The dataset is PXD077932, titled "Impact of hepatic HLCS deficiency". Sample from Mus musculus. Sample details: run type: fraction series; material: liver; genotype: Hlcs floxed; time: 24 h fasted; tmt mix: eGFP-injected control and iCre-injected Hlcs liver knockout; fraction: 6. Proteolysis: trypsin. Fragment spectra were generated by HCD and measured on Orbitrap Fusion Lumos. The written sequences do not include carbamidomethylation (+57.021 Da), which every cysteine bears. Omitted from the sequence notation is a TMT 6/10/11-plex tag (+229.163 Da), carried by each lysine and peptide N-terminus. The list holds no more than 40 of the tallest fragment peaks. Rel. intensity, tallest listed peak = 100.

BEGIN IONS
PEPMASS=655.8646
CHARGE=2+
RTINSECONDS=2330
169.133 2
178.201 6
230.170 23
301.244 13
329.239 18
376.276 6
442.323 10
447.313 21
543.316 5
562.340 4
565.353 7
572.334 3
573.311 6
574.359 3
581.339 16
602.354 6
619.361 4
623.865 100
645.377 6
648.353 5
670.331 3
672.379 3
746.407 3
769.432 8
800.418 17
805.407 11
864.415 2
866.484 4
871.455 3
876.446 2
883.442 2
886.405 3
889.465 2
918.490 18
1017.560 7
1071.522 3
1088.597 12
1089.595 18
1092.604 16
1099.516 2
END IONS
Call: VLCM[Oxidation]DAK [0.99]
Theoretical neutral mass: 1309.7140 Da
Intensity explained: 65%
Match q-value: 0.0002
From protein: Succinate--CoA ligase [ADP-forming] subunit beta, mitochondrial (Sucla2, Q9Z2I9)
Taxon: Mus musculus
Precursor neutral mass: 1309.715 Da
Ion assignments: 376.276 y1, 447.313 y2, 562.340 y3, 329.239 b1, 442.323 b2, 602.354 b3, 864.415 b5, 645.377 y4-CH4SO, 805.407 y5-CH4SO, 918.490 y6-CH4SO, 800.418 b5-CH4SO, 871.455 b6-CH4SO, 301.244 a1, 574.359 a3, 623.865 parent-CH4SO^2+, 230.170 intact tag